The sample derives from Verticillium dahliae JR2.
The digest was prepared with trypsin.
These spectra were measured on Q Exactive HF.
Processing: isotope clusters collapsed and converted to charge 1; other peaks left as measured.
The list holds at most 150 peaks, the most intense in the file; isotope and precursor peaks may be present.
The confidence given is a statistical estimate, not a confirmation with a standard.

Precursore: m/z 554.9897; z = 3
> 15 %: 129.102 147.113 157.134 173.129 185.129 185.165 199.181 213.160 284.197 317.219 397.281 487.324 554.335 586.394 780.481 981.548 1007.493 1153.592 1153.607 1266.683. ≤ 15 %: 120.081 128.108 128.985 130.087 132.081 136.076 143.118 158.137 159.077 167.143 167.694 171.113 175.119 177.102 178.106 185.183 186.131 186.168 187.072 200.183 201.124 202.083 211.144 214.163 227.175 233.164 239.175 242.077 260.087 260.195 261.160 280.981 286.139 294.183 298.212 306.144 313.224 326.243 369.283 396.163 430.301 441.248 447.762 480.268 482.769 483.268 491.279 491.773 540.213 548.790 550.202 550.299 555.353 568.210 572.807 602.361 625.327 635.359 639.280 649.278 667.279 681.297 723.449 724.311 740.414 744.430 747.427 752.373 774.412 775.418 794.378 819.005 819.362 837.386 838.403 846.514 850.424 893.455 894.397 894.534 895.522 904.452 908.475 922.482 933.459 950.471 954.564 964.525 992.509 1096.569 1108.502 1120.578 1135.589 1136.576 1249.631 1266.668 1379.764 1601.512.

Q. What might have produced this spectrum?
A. AIVLIGDSNGHVGLGIK, very strong, 99%

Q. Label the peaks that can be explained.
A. {"129.102": "y1-H2O", "130.087": "y1-NH3", "143.118": "int IG-CO", "147.113": "y1", "157.134": "a2", "158.137": "a2 iso1", "171.113": "int IG", "185.129": "b2", "185.165": "int IV-CO", "186.131": "b2 iso1", "186.168": "int IV-CO iso1", "199.181": "int LI-CO", "200.183": "int LI-CO iso1", "202.083": "int SN", "213.160": "int IV", "214.163": "int IV iso1", "227.175": "int LI", "242.077": "int GDS-H2O", "260.087": "int GDS", "260.195": "y2", "284.197": "b3", "286.139": "int IGD", "317.219": "y3", "326.243": "int IVL", "369.283": "a4", "396.163": "int SNGH", "397.281": "b4", "430.301": "y4", "447.762": "y9 2+", "482.769": "y10-NH3 2+", "483.268": "y10-NH3 2+ iso1", "487.324": "y5", "491.279": "y10 2+", "548.790": "y11 2+", "586.394": "y6", "625.327": "y13-NH3 2+", "723.449": "y7", "780.481": "y8", "964.525": "y10-NH3", "981.548": "y10", "1096.569": "y11", "1135.589": "y12-H2O", "1136.576": "y12-NH3", "1153.592": "y12", "1266.683": "y13", "1379.764": "y14"}

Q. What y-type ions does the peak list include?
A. y1, y2, y3, y4, y5, y6, y7, y8, y9, y10, y11, y12, y13 and y14.

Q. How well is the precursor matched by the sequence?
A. The calculated m/z equals 554.9894; accordingly, the error equals +0.5 ppm.

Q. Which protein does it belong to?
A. Small ribosomal subunit protein uS5 (BJF96_g712, A0A2J8FMG1), residues 108 to 124.

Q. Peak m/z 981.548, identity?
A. The m/z 981.548 peak is y10, meaning the last 10 residues (SNGHVGLGIK), charge 1+.